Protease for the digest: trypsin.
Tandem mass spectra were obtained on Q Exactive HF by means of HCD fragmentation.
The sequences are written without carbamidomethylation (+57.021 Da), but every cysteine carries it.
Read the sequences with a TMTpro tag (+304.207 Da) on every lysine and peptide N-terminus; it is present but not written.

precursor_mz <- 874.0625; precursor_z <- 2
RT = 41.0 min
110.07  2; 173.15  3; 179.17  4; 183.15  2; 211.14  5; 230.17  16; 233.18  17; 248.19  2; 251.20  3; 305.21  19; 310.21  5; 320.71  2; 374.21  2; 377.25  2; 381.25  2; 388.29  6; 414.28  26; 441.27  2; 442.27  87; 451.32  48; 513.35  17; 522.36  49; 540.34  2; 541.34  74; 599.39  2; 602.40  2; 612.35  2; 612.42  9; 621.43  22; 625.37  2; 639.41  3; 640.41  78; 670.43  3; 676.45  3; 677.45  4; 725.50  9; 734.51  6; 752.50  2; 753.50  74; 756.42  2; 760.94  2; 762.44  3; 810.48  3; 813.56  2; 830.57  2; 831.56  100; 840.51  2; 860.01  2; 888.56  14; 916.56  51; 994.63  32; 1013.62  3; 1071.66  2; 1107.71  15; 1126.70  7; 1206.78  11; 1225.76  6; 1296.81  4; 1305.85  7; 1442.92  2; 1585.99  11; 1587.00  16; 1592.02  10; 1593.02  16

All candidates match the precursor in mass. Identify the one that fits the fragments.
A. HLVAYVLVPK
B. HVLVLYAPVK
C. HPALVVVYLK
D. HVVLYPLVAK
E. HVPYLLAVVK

The peptide is HVVLYPLVAK (D). Matching the b and y ions to the spectrum gives 4 for A, 9 for B, 4 for C, 18 for D and 6 for E.

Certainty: 99%
Annotation: 451.32 (y1+) | 522.36 (y2+) | 621.43 (y3+) | 734.51 (y4+) | 831.56 (y5+) | 994.63 (y6+) | 1107.71 (y7+) | 1206.78 (y8+) | 1305.85 (y9+) | 442.27 (b1+) | 541.34 (b2+) | 640.41 (b3+) | 753.50 (b4+) | 916.56 (b5+) | 1013.62 (b6+) | 1126.70 (b7+) | 1225.76 (b8+) | 1296.81 (b9+) | 414.28 (a1+) | 513.35 (a2+) | 612.42 (a3+) | 725.50 (a4+) | 888.56 (a5+) | 183.15 (internal-PL-CO) | 211.14 (internal-PL) | 310.21 (internal-PLV) | 374.21 (internal-LYP) | 381.25 (internal-PLVA) | 110.07 (H immonium) | 305.21 (cleaved tag)